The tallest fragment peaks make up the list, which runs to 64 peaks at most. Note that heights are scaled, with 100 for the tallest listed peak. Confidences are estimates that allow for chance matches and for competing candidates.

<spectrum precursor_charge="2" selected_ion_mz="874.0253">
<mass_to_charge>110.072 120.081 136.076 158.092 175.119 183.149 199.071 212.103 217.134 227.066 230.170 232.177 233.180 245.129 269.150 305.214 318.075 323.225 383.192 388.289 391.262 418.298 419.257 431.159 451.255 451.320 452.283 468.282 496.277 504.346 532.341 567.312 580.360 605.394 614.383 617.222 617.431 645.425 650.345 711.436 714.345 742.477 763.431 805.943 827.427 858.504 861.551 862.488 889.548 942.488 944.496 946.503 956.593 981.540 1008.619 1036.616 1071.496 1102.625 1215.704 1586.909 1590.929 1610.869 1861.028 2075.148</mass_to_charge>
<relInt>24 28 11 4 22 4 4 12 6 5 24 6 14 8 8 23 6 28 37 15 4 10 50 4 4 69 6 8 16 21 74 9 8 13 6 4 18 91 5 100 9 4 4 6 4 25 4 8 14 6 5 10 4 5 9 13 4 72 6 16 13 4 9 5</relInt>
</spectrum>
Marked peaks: 711.436 y3 | 645.425 b3 | 532.341 b2 | 1102.625 y6 | 451.320 y1 | 419.257 b1 | 120.081 F immonium | 858.504 y4 | 305.214 cleaved tag | 504.346 a2 | 617.431 a3 | 889.548 b5 | 1036.616 b6 | 136.076 Y immonium | 1008.619 a6 | 245.129 int. PF | 614.383 y2 | 1215.704 y7 | 217.134 int. PF-CO | 861.551 a5 | 391.262 a1 | 742.477 b4
Ranked matches:
  [+304.2071]-NLLPFFPYK[+304.2071] - firm
PTMs: a TMTpro tag on the N-terminus and a TMTpro tag on K9; Formula: C75[13C]14H133N13[15N]4O18; Explained intensity: 61%; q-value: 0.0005; Organism: Python bivittatus; Measured neutral mass: 1746.036 Da; Order taken from the database: none

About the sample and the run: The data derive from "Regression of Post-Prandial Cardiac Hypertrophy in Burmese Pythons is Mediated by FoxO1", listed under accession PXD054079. In terms of species, the sample is from Python bivittatus. Sample conditions: material: heart ventricle tissue; mixed: pooled feeding timepoints (TMT multiplex). Digest: trypsin. Measurements were performed with Q Exactive HF-X as the instrument. Note that fragments of known charge are reported as if singly charged.